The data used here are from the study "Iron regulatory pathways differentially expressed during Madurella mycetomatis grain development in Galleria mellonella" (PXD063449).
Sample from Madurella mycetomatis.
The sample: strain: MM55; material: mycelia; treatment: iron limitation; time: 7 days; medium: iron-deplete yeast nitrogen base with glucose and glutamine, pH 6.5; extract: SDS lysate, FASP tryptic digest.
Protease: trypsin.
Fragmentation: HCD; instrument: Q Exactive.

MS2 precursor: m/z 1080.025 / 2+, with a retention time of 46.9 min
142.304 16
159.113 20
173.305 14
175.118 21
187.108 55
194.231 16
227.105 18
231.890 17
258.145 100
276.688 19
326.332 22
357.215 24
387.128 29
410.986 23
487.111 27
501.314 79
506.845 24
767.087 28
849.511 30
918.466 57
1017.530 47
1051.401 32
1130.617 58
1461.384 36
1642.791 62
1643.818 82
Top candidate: SVAVC(+57.02)PENGDIVSGASDNVIR
Posterior probability: 0.90
PTMs: carbamidomethylation on C5 | Molecular formula: C88H147N27O34S | Calculated mass: 2158.0324 Da | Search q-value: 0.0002 | From protein: Ubiquitin homeostasis protein lub1 (MMYC01_204511, A0A175W6J4) | Taxon: Madurella mycetomatis | Cleavage: one end was not made by the enzyme | Order taken from the database: S1-V2, P6-D10, S13-D17, N18-I20
Identified fragments: 159.113: a2 | 175.118: y1 | 187.108: b2 | 227.105: PE internal | 258.145: b3 | 357.215: b4 | 501.314: y4 | 918.466: y9 | 1017.530: y10 | 1130.617: y11 | 1642.791: y16